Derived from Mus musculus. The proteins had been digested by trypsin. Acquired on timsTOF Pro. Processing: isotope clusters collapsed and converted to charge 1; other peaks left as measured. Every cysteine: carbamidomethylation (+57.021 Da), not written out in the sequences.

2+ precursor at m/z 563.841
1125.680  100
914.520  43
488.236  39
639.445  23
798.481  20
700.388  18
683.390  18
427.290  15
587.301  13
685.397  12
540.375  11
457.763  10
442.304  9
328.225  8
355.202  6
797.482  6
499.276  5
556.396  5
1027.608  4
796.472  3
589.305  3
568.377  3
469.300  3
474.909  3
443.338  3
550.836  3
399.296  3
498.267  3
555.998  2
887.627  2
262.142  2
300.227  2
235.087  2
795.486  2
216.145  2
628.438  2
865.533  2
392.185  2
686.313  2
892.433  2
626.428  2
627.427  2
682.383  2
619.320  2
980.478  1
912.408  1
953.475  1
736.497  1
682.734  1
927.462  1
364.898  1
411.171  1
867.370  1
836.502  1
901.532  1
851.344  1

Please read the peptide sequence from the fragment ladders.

The precursor is at m/z 563.841, its charge is 2+, and its neutral mass is 1125.667 Da.

y series, reading in from the C-terminus, initial value water plus a proton (19.018):
y2 262.142: +243.124 = possibly D + K, or R + S (order not shown)
y4 488.236: +226.094 = possibly E + P (order not shown)
y5 587.301: +99.065 = V
y6 700.388: +113.087 = L/I
y(n) 914.520: +214.132 = possibly L/I + T (order not shown)
y(n) 1027.608: +113.088 = L/I
End of the y ladder to MH+: 99.07 = V

b series read N-terminus first; origin at a proton (1.007):
b(n) 427.290: +426.283 = an open gap
b(n) 540.375: +113.085 = L/I
b(n) 639.445: +99.070 = V
b(n) 736.497: +97.052 = P
b(n) 865.533: +129.036 = E
What is left from the last b ion to MH+ less water: 243.13 = possibly D + K, or R + S (order not shown)

Sequence with mass gaps: VL[214.132]LVPE[243.124]. Any L could be I.

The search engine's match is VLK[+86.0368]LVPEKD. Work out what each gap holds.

- K[+86.0368]: calculated 214.132, observed 214.132
- KD: calculated 243.122, observed 243.124
The whole peptide comes to 1125.665 Da, against 1125.667 measured.

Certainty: 0.90
Fragment annotation: y2 = 262.14, y4 = 488.24, y5 = 587.30, y6 = 700.39, y7 = 914.52, y7++ = 457.76, y8 = 1027.61, b3 = 427.29, b4 = 540.38, b5 = 639.45, b6 = 736.50, b7 = 865.53, y6-H2O = 682.38, a3 = 399.30, int. LK[+86.0368]-CO = 300.23, int. LK[+86.0368] = 328.23